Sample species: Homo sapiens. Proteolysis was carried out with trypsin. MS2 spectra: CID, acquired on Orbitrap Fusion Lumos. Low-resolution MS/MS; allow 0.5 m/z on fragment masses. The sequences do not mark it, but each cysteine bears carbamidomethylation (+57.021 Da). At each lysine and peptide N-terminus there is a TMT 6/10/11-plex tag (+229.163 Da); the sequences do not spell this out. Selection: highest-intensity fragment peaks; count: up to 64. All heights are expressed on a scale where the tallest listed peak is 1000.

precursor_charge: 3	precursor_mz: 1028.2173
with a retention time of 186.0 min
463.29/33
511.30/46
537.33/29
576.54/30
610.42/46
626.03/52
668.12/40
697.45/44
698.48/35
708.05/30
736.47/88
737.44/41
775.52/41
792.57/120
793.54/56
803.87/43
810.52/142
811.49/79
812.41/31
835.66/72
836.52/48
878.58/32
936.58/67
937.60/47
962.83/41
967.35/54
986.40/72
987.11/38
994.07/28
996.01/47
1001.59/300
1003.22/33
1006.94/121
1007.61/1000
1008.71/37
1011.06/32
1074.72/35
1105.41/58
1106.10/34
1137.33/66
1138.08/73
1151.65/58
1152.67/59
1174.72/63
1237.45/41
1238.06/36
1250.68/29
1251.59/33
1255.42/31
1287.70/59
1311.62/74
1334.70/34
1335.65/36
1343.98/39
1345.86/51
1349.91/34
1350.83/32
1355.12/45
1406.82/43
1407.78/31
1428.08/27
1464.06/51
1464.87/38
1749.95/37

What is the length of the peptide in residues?
Residue count: 25.

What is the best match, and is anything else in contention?
PALVSIPEDVVQAEAGGM[Oxidation]HTVCLSK (99%)

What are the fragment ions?
463.29 y2 | 736.47 y4 | 835.66 y5 | 936.58 y6 | 537.33 y7++ | 1334.70 y10 | 1137.33 y19++ | 511.30 b3 | 610.42 b4 | 697.45 b5 | 810.52 b6 | 1151.65 b9 | 1250.68 b10 | 1349.91 b11 | 792.57 b6-H2O | 737.44 y4 iso1 | 793.54 b6-H2O iso1 | 811.49 b6 iso1 | 836.52 y5 iso1 | 937.60 y6 iso1 | 1350.83 b11 iso1

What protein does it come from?
Regulator of chromosome condensation (RCC1, P18754), residues 60 to 84.

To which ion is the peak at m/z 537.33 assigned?
The signal at m/z 537.33 corresponds to y7++, namely the last 7 residues (HTVCLSK), charge 2+.

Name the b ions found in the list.
b3, b4, b5, b6, b9, b10 and b11.

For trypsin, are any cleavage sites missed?
Missed sites: 0.